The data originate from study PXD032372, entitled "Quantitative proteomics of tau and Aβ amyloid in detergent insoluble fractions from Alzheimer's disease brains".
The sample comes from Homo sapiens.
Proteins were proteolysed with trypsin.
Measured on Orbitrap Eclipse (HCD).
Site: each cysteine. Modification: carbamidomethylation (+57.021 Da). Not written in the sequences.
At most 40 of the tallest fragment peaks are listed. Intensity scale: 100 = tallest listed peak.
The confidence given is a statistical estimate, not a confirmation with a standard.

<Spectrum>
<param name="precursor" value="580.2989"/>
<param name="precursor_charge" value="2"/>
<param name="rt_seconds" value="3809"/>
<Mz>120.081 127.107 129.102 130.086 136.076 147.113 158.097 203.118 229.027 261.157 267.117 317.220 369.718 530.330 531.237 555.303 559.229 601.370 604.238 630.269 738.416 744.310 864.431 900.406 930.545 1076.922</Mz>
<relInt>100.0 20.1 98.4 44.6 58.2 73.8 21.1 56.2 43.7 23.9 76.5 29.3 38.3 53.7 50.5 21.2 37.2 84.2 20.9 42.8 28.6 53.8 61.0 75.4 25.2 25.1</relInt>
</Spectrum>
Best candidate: [Gln->pyro-Glu]-QYFHAGGVGLK - 0.99
Error: +0.9 ppm; Cleavages seen: 7 of 10; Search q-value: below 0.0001; Source protein: Protein unc-13 homolog A (UNC13A, Q9UPW8); Protein positions: 1471-1481; Species: Homo sapiens; Measured neutral mass: 1158.583 Da; Residues whose order the peaks leave open: Q1-F3
Ion assignments:
120.081	F immonium
129.102	y1-H2O
130.086	y1-NH3
136.076	Y immonium
147.113	y1
317.220	y3
369.718	y8++
530.330	y6
531.237	a4
559.229	b4
601.370	y7
630.269	b5
744.310	b7
900.406	b9